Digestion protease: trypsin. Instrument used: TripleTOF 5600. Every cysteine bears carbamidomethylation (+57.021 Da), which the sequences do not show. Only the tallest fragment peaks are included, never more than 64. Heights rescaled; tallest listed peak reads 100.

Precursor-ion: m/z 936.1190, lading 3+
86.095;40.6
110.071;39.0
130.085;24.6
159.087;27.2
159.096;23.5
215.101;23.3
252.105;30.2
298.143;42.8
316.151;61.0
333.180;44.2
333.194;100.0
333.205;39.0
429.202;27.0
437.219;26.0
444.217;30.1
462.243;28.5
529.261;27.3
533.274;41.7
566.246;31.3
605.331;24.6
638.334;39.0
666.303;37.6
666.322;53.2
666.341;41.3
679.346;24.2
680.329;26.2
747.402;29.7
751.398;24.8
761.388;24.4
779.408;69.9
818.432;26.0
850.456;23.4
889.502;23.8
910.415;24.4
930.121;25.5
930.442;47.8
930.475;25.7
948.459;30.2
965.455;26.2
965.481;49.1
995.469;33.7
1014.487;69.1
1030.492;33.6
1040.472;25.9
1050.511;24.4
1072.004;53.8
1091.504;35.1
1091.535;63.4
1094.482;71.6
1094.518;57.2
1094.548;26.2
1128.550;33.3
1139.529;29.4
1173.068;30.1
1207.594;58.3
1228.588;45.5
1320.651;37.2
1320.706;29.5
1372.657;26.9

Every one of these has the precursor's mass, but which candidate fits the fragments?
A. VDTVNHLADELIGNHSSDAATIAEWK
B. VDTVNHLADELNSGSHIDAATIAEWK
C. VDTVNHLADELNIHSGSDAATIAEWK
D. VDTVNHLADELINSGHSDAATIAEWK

D; VDTVNHLADELINSGHSDAATIAEWK.

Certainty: high
Assigned peaks: immonium L/I = 86.095; immonium H = 110.071; y1-NH3 = 130.085; b2 = 215.101; b3-H2O = 298.143; b3 = 316.151; y2 = 333.194; internal-LADE = 429.202; y3-H2O = 444.217; y3 = 462.243; b5 = 529.261; y4 = 533.274; b6 = 666.322; y6 = 747.402; b14²⁺ = 761.388; b7 = 779.408; y7 = 818.432; b8 = 850.456; parent-H2O³⁺ = 930.121; parent-NH3³⁺ = 930.442; b9-NH3 = 948.459; b9 = 965.481; y19²⁺ = 1014.487; b20²⁺ = 1030.492; b21-H2O²⁺ = 1072.004; y10 = 1091.535; b10 = 1094.518; b22-H2O²⁺ = 1128.550; b23²⁺ = 1173.068; b11 = 1207.594; y11 = 1228.588; y13 = 1372.657